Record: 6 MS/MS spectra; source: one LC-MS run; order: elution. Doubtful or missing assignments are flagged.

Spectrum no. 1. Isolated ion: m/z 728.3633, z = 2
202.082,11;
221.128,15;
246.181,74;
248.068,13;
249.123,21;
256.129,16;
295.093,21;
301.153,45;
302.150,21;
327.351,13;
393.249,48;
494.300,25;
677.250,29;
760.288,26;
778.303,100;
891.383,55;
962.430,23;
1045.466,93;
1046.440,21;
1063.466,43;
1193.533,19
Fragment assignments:
246.18 → y(2)
393.25 → y(3)
494.30 → y(4)
301.15 → b(2)
677.25 → b(5)
778.30 → b(6)
891.38 → b(7)
962.43 → b(8)
1063.47 → b(9)
760.29 → b(6)-H2O
1045.47 → b(9)-H2O
1046.44 → b(9)-NH3
1193.53 → b(10)-NH3
221.13 → int. TF-CO
248.07 → int. C(cam)S
249.12 → int. TF
Proposed peptide: K(cam)DC(cam)SETLATFVK
Probability correct: 35%
Lower-ranked matches: KD(cam)C(cam)SETLATFVK (15%); (cam)-KDC(cam)SETLATFVK (15%); KDC(cam)SE(cam)TLATFVK (10%)
The site of the modification is ambiguous.
Precursor neutral mass: 1454.712 Da

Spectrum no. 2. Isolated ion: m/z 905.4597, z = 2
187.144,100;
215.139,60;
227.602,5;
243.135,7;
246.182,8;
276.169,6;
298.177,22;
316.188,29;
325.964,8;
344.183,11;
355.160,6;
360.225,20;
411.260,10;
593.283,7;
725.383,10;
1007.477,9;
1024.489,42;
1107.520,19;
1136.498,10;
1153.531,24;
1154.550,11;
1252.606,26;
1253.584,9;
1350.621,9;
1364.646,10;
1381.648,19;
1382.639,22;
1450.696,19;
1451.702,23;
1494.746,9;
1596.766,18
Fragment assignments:
246.18 → y(2)
360.23 → y(3)
725.38 → y(6)
1024.49 → y(9)
1153.53 → y(10)
1252.61 → y(11)
1381.65 → y(12)
1494.75 → y(13)
215.14 → b(2)
316.19 → b(3)
1450.70 → b(13)
1007.48 → y(9)-NH3
298.18 → b(3)-H2O
411.26 → b(4)-H2O
187.14 → a(2)
243.14 → int. LE
344.18 → int. TLE
1451.70 → b(13) isotope
Proposed peptide: TITLEVEPSDTIENVK plus a sodium ion in place of a proton (+21.982 Da), site not determined
Probability correct: 90%
Lower-ranked matches: none found
Precursor neutral mass: 1808.905 Da

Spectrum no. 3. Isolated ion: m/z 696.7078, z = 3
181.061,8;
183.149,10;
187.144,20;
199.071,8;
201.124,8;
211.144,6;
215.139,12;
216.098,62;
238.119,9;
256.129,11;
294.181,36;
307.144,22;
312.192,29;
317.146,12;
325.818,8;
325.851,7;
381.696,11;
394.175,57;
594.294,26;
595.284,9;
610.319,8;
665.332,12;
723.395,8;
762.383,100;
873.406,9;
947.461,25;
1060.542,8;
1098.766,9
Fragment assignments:
307.14 → y(2)
394.18 → y(3)
594.29 → y(5)
665.33 → y(6)
762.38 → y(7)
381.70 → y(7)^2
947.46 → y(9)
1060.54 → y(10)
317.15 → b(3)
873.41 → y(8)-NH3
610.32 → b(6)-H2O
183.15 → int. PL-CO
187.14 → int. LT-CO
201.12 → int. LS
211.14 → int. PL
215.14 → int. LT
216.10 → int. QS
238.12 → int. PAS-H2O
256.13 → int. PAS
294.18 → int. PLT-H2O
312.19 → int. PLT
Proposed peptide: TQSPLTLSVTIGQPASISC(cam)K
Probability correct: 90%
Lower-ranked matches: none found
Calculated monoisotopic mass: 2087.0933 Da; Precursor neutral mass: 2087.102 Da; Stretches of unproven order: T1-S3, P4-T10, G12-Q13, S16-I17, C19-K20

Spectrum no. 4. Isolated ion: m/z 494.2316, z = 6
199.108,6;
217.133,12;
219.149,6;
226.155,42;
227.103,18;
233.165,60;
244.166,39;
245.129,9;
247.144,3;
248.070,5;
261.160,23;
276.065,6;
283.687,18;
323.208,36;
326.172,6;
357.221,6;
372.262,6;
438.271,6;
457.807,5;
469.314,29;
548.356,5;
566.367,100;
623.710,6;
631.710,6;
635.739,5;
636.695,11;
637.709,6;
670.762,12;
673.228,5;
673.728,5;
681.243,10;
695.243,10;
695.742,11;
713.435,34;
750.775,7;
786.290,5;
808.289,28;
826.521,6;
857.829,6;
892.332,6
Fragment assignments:
244.17 → y(2)
372.26 → y(3)
469.31 → y(4)
566.37 → y(5)
283.69 → y(5)^2
713.44 → y(6)
357.22 → y(6)^2
826.52 → y(7)
695.24 → b(11)^2
808.29 → b(13)^2
857.83 → b(14)^2
226.16 → y(2)-H2O
636.70 → b(10)-H2O^2
892.33 → b(15)-H2O^2
199.11 → int. PE-CO
217.13 → int. FP-CO
219.15 → int. VF-CO
227.10 → int. PE
233.17 → int. FI-CO
245.13 → int. FP
247.14 → int. VF
261.16 → int. FI
323.21 → int. PPK
326.17 → int. VPE
695.74 → b(11)^2 isotope
Proposed peptide: DC(cam)GC(cam)KPC(cam)IC(cam)TVPEVSSVFIFPPKPK + a calcium ion in place of two protons (+37.947 Da) (site open)
Probability correct: 40%
Lower-ranked matches: none found
Precursor neutral mass: 2959.346 Da

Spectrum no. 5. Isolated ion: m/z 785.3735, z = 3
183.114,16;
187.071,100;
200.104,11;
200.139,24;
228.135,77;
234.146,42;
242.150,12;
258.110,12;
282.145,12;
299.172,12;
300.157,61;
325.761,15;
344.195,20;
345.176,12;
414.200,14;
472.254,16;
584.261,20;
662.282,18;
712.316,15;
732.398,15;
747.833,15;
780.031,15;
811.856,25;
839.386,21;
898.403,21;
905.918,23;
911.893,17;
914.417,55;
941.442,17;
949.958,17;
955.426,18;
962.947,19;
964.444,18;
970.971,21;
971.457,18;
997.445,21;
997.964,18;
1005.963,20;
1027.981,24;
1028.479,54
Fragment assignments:
234.15 → y(2)
732.40 → y(6)
914.42 → y(15)^2
1027.98 → y(17)^2
187.07 → b(2)
300.16 → b(3)
414.20 → b(4)
344.20 → y(3)-H2O
345.18 → y(3)-NH3
472.25 → y(4)-H2O
282.15 → b(3)-H2O
200.10 → int. AQ
200.14 → int. LN-CO
228.14 → int. LN
242.15 → int. LQ
258.11 → int. EQ
299.17 → int. ALN
1028.48 → y(17)^2 isotope
Proposed peptide: DALNLAQMQEQTLQLEQQSK and a calcium ion in place of two protons (+37.947 Da), position not fixed by the fragments
Probability correct: 40%
Lower-ranked matches: none found
Precursor neutral mass: 2353.099 Da

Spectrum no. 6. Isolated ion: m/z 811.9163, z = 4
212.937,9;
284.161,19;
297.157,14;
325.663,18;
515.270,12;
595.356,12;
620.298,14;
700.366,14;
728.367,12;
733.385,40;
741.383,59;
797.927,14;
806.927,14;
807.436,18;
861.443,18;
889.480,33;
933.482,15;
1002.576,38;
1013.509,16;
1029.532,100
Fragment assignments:
620.30 → y(6)
733.39 → y(7)
861.44 → y(8)
1029.53 → y(10)
515.27 → y(10)^2
595.36 → b(5)
1002.58 → b(8)
806.93 → b(14)^2
741.38 → b(13)-H2O^2
797.93 → b(14)-H2O^2
297.16 → int. PAQ
807.44 → b(14)^2 isotope
Proposed peptide: LRLPDFFIHSGDTIYADGPVPAQLTTEGGR with an M+1 precursor
Probability correct: 90%
Lower-ranked matches: none found
Calculated monoisotopic mass: 3242.6360 Da; Precursor neutral mass: 3243.636 Da (M+1 peak); Stretches of unproven order: L1-D5, F6-I8, H9-I14, Y15-V20, P21-A22, T25-R30

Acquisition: Proteolysis was carried out with trypsin. Data were collected with HCD fragmentation on Q Exactive.